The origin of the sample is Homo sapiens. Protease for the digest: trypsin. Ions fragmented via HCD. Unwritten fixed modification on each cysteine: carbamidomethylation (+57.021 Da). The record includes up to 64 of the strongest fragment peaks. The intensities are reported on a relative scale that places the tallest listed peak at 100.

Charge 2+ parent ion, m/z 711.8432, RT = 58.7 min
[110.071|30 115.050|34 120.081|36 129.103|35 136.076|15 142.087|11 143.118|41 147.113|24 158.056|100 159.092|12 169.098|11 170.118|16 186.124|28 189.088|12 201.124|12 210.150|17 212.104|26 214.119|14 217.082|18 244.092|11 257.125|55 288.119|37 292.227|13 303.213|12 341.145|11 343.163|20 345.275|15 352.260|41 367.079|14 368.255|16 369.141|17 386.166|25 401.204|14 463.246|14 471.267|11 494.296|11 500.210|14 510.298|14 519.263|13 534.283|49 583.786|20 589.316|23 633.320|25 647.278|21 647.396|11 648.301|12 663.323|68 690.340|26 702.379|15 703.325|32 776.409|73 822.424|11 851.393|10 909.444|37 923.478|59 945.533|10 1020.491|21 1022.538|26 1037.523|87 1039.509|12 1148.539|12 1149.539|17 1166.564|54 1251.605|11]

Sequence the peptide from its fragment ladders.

Precursor m/z = 711.8432, charge = 2+, neutral mass = 1421.672 Da.

The y ions, taken from the C-terminus, build up from water plus a proton (19.018):
y1 147.113: +128.095 = K
y2 303.213: +156.100 = R
y3 463.246: +160.033 = C(+57.02)
y4 534.283: +71.037 = A
y5 663.323: +129.040 = E
y6 776.409: +113.086 = L/I
y7 923.478: +147.069 = F
y8 1037.523: +114.045 = N
y9 1166.564: +129.041 = E
Subtracting the last y ion from MH+: 256.12 = perhaps Q + Q

We read the b series from the N-terminus, starting from a proton (1.007):
b1 158.056: +157.049 = N with the terminal +43.01
b2 257.125: +99.069 = V
b3 386.166: +129.041 = E
b4 500.210: +114.044 = N
b5 647.278: +147.068 = F

[+43.0058]-NVENFLEACRK, calculated mass 1421.672 Da, is the peptide that was matched. The ladders do not distinguish L from I.

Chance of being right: 99%
Identified fragments: b1 at 158.06, y8 at 1037.52, y6 at 776.41, y5 at 663.32, y7 at 923.48, b2 at 257.13, y9 at 1166.56, y4 at 534.28, immonium F at 120.08, y1-H2O at 129.10, prec-NH3²⁺ at 703.33, b3 at 386.17, y10²⁺ at 633.32, y1 at 147.11, y8-NH3 at 1020.49, b5 at 647.28, y9²⁺ at 583.79, internal-VEN at 343.16, y9-NH3 at 1149.54, b3-NH3 at 369.14, b4 at 500.21, y3 at 463.25, y8²⁺ at 519.26, y2 at 303.21, internal-EN at 244.09